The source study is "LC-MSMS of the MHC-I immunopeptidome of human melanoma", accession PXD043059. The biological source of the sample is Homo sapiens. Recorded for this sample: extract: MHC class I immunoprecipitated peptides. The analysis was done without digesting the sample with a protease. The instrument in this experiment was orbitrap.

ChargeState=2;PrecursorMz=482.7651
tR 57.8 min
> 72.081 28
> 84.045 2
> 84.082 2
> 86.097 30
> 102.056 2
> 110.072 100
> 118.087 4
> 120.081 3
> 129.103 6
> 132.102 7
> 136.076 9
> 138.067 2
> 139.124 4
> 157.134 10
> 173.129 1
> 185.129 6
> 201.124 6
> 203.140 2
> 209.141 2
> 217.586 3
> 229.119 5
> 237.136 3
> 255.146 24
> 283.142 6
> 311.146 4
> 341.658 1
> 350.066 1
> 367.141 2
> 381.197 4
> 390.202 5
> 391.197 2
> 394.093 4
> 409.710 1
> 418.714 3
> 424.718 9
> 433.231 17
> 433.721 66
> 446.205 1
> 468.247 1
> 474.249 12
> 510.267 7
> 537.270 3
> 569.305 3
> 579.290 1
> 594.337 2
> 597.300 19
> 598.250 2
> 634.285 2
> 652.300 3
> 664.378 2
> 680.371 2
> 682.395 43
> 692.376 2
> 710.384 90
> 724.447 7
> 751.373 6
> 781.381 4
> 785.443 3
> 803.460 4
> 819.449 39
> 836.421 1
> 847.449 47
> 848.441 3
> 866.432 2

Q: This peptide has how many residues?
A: It has 8 residues.

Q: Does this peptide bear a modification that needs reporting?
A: Yes. To report: cyclisation to pyroglutamate on the N-terminus.

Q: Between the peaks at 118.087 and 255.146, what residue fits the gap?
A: The two peaks differ by 137.059; this matches histidine (H), residue mass 137.059.

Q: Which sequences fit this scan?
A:
* [Gln->pyro-Glu]-QEIRSIHV	99%

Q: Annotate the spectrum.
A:
- 110.072: immonium H
- 710.384: b6+
- 847.449: b7+
- 682.395: a6+
- 819.449: a7+
- 86.097: immonium L/I
- 72.081: immonium V
- 255.146: y2+
- 597.300: b5+
- 474.249: precursor-NH3++
- 724.447: y6+
- 510.267: b4+
- 201.124: int(SI)
- 118.087: y1+
- 237.136: y2-H2O+
- 569.305: a5+
- 594.337: y5-NH3+
- 84.045: a1+
- 692.376: b6-H2O+
- 102.056: immonium E
- 579.290: b5-H2O+
- 173.129: int(SI-CO)

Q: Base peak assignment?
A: Identity of m/z 110.072: immonium H - the immonium ion of histidine.